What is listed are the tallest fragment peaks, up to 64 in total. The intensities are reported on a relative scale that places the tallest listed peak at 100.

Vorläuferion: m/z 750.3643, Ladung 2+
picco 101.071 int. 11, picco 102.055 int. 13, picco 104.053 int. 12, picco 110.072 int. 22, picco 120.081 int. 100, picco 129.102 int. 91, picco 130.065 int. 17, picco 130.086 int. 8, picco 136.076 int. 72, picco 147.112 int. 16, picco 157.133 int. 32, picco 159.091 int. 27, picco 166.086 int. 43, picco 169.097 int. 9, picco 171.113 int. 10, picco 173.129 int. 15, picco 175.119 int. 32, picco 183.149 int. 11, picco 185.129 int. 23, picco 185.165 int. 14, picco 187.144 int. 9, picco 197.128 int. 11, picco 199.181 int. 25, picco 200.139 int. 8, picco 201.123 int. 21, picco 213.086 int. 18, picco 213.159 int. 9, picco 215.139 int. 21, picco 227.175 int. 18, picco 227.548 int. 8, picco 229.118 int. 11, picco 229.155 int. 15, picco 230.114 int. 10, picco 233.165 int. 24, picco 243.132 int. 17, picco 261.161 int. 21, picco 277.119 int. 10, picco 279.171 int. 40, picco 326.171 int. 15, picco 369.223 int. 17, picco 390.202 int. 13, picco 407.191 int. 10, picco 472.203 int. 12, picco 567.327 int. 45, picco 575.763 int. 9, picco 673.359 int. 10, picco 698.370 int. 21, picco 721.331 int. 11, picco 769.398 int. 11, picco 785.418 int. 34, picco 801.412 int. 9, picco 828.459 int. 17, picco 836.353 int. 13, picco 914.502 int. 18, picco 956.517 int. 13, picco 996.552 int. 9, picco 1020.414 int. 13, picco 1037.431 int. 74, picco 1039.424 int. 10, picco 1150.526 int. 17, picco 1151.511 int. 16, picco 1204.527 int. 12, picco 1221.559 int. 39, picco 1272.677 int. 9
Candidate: KYDWQDSNLALF 99%
Molecular formula: C70H98N16O21 | Calculated monoisotopic mass: 1498.7092 Da | Explained intensity: 38% | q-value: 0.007 | Observed mass: 1498.714 Da | Termini: one end was not made by the enzyme | Order not fixed by the main ion series: K1-D3, W4-Q5, S7-N8
Interpreted peaks:
101.071  Q immonium
120.081  F immonium
136.076  Y immonium
159.091  W immonium
166.086  y1
261.161  y2-H2O
279.171  y2
407.191  b3
575.763  b9^2+
721.331  b5
836.353  b6
1020.414  b8-NH3
1037.431  b8
1150.526  b9
1204.527  b10-NH3
1221.559  b10

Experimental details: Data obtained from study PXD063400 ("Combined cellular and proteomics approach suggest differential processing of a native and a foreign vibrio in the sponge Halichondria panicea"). Sample conditions: organism: Halichondria panicea; material: dissociated sponge cells. The protease here was trypsin. Instrument: Q Exactive Plus, HCD.